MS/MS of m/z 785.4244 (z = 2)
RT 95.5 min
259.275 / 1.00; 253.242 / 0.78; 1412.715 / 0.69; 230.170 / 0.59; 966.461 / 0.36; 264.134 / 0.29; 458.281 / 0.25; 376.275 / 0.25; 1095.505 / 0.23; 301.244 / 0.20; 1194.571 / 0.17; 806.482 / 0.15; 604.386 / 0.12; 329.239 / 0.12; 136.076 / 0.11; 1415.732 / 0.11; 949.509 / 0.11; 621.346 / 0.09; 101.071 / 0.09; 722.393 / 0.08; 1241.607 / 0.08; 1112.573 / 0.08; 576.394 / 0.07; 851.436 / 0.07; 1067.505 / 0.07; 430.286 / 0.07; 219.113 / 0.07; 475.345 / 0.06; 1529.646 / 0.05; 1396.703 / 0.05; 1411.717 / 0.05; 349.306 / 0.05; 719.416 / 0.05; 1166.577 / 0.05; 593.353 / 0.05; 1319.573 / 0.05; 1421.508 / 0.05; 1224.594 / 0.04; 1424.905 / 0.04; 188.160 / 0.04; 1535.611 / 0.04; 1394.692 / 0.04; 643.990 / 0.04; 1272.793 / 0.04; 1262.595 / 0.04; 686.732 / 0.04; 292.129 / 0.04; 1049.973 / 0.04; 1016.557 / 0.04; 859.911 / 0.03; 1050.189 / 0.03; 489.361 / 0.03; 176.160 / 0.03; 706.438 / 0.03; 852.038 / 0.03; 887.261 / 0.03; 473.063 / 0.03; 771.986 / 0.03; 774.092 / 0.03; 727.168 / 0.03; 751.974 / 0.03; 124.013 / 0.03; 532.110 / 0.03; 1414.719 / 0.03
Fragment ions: {"y1": 376.28, "y2": 475.35, "y3": 604.39, "y4": 719.42, "y6": 949.51, "y7": 1112.57, "y8": 1241.61, "b1": 329.24, "b2": 458.28, "b3": 621.35, "b4": 722.39, "b5": 851.44, "b6": 966.46, "b7": 1095.51, "b8": 1194.57, "y8-NH3": 1224.59, "a1": 301.24, "a2": 430.29, "a3": 593.35, "a7": 1067.51, "a8": 1166.58, "immonium Y": 136.08, "intact tag": 230.17}
Top hit: [TMT6plex]-VEYTEDEVK[TMT6plex]
Chance of being right: 75%
Close rivals: none found

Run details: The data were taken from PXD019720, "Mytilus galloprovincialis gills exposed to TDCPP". The sample derives from Mytilus galloprovincialis. Experimental condition: run type: fraction series; material: gills; mixed conditions: control, solvent control (acetone) and TDCPP 10 µg/L at 7 and 28 days; extract: high pH reversed-phase peptide fraction; fraction: fraction 1. Proteolytic enzyme: trypsin. Measurements were performed with LTQ Orbitrap Elite as the instrument.